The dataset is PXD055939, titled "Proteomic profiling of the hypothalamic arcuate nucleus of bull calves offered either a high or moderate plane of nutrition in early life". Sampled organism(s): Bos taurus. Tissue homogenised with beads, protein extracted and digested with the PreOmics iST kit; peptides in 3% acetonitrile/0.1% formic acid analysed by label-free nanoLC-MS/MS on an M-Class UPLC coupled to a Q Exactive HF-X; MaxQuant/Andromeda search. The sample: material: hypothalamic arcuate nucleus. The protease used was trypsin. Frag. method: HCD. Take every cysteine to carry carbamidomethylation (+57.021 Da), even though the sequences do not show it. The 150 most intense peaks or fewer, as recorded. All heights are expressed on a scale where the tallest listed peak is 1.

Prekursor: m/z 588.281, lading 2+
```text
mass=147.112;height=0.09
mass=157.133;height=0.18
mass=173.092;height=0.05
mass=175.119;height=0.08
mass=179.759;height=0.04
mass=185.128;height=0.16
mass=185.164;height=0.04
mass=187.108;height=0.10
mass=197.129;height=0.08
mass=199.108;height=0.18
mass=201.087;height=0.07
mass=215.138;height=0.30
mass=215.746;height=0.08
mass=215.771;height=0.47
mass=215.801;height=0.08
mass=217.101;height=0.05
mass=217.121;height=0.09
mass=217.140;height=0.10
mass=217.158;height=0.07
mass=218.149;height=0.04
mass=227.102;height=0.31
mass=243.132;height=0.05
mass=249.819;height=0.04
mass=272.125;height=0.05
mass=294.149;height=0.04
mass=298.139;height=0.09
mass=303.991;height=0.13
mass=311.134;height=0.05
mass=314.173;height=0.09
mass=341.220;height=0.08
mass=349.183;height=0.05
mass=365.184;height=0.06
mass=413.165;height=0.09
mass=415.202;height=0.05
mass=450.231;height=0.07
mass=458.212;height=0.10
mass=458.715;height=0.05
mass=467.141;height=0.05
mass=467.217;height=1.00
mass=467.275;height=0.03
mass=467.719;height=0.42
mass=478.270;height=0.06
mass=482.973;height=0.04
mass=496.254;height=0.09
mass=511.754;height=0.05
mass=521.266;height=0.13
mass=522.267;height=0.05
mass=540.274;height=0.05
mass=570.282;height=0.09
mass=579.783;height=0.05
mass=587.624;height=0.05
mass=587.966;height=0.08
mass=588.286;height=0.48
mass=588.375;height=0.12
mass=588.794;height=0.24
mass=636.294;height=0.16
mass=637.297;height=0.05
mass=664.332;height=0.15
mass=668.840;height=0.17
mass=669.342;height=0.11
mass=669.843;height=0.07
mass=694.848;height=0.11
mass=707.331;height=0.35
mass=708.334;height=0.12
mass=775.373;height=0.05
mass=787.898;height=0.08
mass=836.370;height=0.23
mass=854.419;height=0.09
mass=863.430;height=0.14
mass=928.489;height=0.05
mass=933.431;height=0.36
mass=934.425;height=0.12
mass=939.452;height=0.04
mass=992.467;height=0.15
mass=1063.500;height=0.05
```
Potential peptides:
  ELPEADATSSR (confidence 0.99)
Mods: none; Chemical formula: C47H78N14O21; Monoisotopic mass: 1174.5466 Da; Intensity explained: 40%; Cleavages seen: 8 of 10; Protein's organism: Bos taurus; Residues the ladder does not order: E1-L2
Interpreted peaks:
mz,ion
467.217,y9²⁺
467.719,y9²⁺ M+1
933.431,y9
707.331,y7
215.138,a2
836.370,y8
636.294,y6
521.266,y5
708.334,y7 M+1
458.212,y9-H2O²⁺
413.165,int. PEAD
298.139,int. PEA
175.119,y1
450.231,y4
522.267,y5 M+1
540.274,b5
458.715,y9-H2O²⁺ M+1
637.297,y6 M+1
243.132,b2
349.183,y3
Likely interfering peptide: LAEAQGEIAM[+15.9949]K, charge 2, m/z 588.80; its peaks: y1 147.112, b2 185.128, y2 294.149, b3 314.173, y3 365.184, y4 478.270, y6 664.332, y8 863.430, y9 992.467